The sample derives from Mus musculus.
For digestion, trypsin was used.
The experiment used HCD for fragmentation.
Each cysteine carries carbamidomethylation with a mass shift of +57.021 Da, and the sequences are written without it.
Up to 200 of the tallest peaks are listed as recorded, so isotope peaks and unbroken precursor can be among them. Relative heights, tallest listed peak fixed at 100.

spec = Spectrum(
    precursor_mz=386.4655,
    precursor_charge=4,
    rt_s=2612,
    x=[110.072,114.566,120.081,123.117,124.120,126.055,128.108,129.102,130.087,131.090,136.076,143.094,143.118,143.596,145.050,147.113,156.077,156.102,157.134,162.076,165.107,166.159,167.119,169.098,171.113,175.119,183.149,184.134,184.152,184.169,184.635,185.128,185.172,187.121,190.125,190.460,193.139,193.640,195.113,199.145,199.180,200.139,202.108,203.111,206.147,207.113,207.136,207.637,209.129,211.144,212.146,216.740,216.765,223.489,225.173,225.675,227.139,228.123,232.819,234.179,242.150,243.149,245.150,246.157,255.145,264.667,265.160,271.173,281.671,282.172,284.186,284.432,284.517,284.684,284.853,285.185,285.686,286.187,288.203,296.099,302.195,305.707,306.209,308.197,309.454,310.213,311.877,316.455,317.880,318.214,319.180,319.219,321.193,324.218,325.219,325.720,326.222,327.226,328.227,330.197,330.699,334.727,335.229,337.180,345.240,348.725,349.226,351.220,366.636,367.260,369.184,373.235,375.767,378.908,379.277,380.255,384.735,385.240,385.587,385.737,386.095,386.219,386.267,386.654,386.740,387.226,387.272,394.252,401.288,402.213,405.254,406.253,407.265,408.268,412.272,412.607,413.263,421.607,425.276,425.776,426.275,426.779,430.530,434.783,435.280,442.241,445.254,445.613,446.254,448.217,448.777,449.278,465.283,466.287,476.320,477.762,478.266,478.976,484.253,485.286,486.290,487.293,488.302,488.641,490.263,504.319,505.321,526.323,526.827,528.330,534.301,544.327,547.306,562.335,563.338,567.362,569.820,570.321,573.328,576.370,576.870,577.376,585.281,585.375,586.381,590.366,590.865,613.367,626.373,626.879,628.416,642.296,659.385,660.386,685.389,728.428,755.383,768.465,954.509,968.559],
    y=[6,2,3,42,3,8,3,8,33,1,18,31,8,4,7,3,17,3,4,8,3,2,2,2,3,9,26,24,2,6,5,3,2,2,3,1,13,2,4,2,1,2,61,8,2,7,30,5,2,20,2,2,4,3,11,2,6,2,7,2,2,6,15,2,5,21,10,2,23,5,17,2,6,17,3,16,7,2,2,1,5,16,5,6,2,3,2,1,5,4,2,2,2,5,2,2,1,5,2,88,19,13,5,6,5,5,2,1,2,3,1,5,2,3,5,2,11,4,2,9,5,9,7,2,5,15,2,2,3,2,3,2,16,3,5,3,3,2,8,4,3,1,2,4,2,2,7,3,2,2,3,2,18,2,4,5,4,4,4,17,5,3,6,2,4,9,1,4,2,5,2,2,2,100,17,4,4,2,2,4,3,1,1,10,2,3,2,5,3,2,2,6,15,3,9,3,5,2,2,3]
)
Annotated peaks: 175.119 y1 | 448.217 y4 | 585.281 y5 | 642.296 y6 | 755.383 y7 | 442.241 y8++ | 954.509 y9 | 477.762 y9++ | 534.301 y10++ | 569.820 y11++ | 626.373 y12++ | 369.184 y7-H2O++ | 207.113 a2 | 110.072 immonium H | 136.076 immonium Y | 478.266 y9++ 13C | 570.321 y11++ 13C | 626.879 y12++ 13C
Possible sequences: {"AYGLALAKLGHASDR": "strong, 90%"}
Modified residues: none
Formula: C68H111N21O20
Monoisotopic mass: 1541.8314 Da
Explained intensity: 6%
Bond coverage: 10 of 14
From protein: Transketolase (Tkt, P40142)
Order taken from the database: A1-G3, A12-D14